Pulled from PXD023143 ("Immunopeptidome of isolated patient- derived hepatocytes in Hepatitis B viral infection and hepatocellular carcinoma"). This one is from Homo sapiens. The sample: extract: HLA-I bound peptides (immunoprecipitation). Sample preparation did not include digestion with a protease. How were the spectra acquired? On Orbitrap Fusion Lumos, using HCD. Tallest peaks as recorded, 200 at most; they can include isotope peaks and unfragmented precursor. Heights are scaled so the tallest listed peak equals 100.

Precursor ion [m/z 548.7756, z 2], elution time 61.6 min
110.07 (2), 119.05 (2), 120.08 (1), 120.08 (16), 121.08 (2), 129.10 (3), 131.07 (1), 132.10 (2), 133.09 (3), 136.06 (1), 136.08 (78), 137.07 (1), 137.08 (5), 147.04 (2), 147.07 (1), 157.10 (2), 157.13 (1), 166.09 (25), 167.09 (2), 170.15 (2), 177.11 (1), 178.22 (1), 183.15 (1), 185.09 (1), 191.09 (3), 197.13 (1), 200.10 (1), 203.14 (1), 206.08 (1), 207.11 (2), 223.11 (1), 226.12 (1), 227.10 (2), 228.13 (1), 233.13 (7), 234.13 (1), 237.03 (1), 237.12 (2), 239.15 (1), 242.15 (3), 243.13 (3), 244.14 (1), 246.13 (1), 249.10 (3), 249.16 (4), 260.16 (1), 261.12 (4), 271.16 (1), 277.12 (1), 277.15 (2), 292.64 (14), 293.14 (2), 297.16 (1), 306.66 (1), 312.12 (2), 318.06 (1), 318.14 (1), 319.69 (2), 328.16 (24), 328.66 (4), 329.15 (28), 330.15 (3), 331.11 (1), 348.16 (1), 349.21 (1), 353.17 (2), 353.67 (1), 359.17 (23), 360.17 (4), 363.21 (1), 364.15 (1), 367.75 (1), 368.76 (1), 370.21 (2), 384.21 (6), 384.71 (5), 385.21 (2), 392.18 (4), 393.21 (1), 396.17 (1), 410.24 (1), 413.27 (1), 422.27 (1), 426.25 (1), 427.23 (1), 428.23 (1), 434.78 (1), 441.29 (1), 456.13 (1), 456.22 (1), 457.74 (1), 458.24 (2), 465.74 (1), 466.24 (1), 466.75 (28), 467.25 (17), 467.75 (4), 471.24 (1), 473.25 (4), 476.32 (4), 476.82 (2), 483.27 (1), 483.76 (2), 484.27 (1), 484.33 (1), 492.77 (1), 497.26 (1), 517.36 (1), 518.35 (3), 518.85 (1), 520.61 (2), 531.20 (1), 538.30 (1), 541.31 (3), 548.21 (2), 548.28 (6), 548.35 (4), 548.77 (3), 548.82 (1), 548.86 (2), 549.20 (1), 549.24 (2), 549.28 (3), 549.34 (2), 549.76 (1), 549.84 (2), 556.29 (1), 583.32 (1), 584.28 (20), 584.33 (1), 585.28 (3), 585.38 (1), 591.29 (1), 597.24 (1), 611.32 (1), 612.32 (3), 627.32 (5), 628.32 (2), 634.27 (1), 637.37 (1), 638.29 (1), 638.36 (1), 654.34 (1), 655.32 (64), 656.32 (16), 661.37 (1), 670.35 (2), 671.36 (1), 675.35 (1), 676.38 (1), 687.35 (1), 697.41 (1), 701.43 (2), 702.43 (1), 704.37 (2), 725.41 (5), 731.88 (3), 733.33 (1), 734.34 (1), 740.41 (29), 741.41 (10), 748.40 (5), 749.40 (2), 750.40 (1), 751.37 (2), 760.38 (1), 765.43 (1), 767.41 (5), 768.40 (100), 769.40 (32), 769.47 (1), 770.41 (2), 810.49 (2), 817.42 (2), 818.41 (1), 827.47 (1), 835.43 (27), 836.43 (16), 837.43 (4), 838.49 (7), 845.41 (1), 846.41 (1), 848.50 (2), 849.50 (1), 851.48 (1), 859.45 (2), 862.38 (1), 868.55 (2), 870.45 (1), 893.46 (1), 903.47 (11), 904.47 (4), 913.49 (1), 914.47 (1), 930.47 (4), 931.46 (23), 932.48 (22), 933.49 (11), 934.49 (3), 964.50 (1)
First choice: RSDPQALYF
Reliability: confident, 99%
Other candidates: -
PTMs: none
Theoretical neutral mass: 1095.5349 Da
Explained intensity: 60%
Bonds covered: 7 of 8
From protein: Proprotein convertase subtilisin/kexin type 6 (PCSK6, P29122)
Precursor neutral mass: 1095.537 Da
Order not fixed by the main ion series: R1-S2
Peak labels:
166.09 y1
329.15 y2
244.14 b2
359.17 b3
456.22 b4
584.28 b5
292.64 b5++
655.32 b6
328.16 b6++
768.40 b7
931.46 b8
638.29 b6-NH3
751.37 b7-NH3
428.23 a4
556.29 a5
627.32 a6
740.41 a7
903.47 a8
548.77 parent++
200.10 internal-QA
226.12 internal-PQ
249.16 internal-LY-CO
277.15 internal-LY
297.16 internal-PQA
410.24 internal-PQAL
120.08 imm(F)
136.08 imm(Y)
121.08 imm(F) isotope
137.08 imm(Y) isotope
167.09 y1 isotope
293.14 b5++ isotope
328.66 b6++ isotope
330.15 y2 isotope
360.17 b3 isotope
585.28 b5 isotope
628.32 a6 isotope
656.32 b6 isotope
741.41 a7 isotope
769.40 b7 isotope
770.41 b7 2nd isotope
904.47 a8 isotope
Likely interfering peptide: YPSSRLPEF, charge 2, m/z 548.28; its peaks: b2 261.12, b3 348.16, y3 392.18, b5 591.29, y5 661.37, b6 704.37, y6 748.40, y7 835.43, b8 930.47, y8 932.48